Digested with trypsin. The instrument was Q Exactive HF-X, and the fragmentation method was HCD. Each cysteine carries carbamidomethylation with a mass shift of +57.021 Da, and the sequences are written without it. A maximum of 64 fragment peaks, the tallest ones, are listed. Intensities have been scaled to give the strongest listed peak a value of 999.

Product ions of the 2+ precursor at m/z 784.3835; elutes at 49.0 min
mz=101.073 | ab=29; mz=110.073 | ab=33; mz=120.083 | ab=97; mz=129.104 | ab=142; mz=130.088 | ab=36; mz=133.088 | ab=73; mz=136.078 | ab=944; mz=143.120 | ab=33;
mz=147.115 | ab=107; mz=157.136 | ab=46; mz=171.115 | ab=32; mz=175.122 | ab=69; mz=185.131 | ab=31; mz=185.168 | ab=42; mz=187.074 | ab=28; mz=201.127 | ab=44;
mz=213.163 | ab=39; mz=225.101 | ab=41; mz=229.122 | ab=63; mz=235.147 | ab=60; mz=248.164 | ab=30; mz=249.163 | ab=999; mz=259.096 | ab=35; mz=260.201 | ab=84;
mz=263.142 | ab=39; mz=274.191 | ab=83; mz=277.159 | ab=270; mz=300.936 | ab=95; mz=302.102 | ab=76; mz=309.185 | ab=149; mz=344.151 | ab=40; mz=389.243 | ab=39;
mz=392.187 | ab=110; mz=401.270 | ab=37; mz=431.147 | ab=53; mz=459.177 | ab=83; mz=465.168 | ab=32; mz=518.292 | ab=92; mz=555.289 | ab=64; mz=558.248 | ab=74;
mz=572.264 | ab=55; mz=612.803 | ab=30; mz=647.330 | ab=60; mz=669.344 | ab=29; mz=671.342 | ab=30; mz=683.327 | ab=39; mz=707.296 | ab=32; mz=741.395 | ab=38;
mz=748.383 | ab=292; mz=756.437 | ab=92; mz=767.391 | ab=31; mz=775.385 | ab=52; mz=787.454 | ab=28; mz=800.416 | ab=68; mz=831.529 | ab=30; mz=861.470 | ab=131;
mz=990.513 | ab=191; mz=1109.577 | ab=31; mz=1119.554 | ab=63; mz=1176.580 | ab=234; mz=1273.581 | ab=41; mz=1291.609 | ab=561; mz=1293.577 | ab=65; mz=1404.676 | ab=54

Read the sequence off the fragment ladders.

Precursor (2+) at m/z 784.3835: neutral mass 1566.752 Da.

y series from the C-terminal end, starting value H2O + H+ (19.018):
y1 147.115: +128.097 = K
y2 260.201: +113.086 = L/I
y3 389.243: +129.042 = E
y4 518.292: +129.049 = E
y5 647.330: +129.038 = E
y6 748.383: +101.053 = T
y7 861.470: +113.087 = L/I
y8 990.513: +129.043 = E
y9 1119.554: +129.041 = E
y10 1176.580: +57.026 = G
y11 1291.609: +115.029 = D
The last y ion falls 276.15 short of MH+, which corresponds to maybe L/I + Y; order not shown

b series (read from the N-terminus; start 1.007, a proton):
b2 277.159: +276.152 = maybe L/I + Y; order not shown
b3 392.187: +115.028 = D
b? 707.296: +315.109 = maybe E + W; order not shown

That gives <276.152>DGEELTEEELK; these steps do not settle the rest. Each L may be isoleucine.

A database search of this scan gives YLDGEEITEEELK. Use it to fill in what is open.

Gap 276.152 -> YL (276.147)
Total: 1566.730 Da calculated, 1566.752 Da from the precursor.

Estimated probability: 99%
Matched peaks: y1-H2O (129.104); y1-NH3 (130.088); imm(Y) (136.078); y1 (147.115); int. GE (187.074); int. LD-CO (201.127); int. LD (229.122); a2 (249.163); int. EE (259.096); y2 (260.201); b2 (277.159); int. DGE (302.102); y3 (389.243); b3 (392.187); int. DGEE (431.147); y4 (518.292); y5 (647.330); b6 (707.296); y6 (748.383); p-H2O 2+ (775.385); y7 (861.470); y8 (990.513); y9 (1119.554); y10 (1176.580); y11 (1291.609)